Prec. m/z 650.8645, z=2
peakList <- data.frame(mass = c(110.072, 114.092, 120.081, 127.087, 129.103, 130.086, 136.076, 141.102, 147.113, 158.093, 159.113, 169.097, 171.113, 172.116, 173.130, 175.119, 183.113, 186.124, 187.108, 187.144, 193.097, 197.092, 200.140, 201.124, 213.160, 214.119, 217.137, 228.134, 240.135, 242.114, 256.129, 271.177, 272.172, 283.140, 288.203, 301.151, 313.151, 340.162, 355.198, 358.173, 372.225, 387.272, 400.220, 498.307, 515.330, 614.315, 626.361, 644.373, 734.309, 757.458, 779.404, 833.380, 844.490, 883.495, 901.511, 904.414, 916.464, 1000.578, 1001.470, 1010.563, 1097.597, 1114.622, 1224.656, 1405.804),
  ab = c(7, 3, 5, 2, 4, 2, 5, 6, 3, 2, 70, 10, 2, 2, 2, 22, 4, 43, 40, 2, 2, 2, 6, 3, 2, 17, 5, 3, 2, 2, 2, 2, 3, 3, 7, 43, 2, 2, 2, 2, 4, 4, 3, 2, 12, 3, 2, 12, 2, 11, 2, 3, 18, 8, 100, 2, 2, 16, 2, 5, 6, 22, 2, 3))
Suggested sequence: SVNVGSLEQVIR
Estimated confidence: 0.99
Chemical formula: C55H97N17O19; Precursor mass error: -0.2 ppm; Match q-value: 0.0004; Cleavage: one end was not made by the enzyme; Order not shown by the fragments: S1-V2
Labelled peaks: 158.093: y1-NH3, 159.113: a2, 169.097: b2-H2O, 173.130: int SL-CO, 175.119: y1, 183.113: int SL-H2O, 186.124: int VN-CO, 187.108: b2, 200.140: int QV-CO, 201.124: int SL, 213.160: int VI, 214.119: int VN, 228.134: int QV, 271.177: y2-NH3, 283.140: b3-H2O, 288.203: y2, 301.151: b3, 358.173: int NVGS, 372.225: a4, 387.272: y3, 400.220: b4, 498.307: y4-NH3, 515.330: y4, 626.361: y5-H2O, 644.373: y5, 757.458: y6, 844.490: y7, 883.495: y8-H2O, 901.511: y8, 1000.578: y9, 1097.597: y10-NH3, 1114.622: y10

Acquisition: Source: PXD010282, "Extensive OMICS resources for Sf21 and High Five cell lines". The study's record names Spodoptera frugiperda and Trichoplusia ni. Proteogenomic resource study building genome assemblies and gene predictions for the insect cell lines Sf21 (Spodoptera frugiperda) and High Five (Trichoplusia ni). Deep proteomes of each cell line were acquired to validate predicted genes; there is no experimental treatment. Sample details: strain: Sf21; material: cells; extract: tryptic peptides, high pH reversed-phase prefractionated; method: MaxQuant Andromeda peak list, HCD FTMS. The proteins had been digested by trypsin. Fragments with a clear isotope pattern were recalculated as singly charged ions.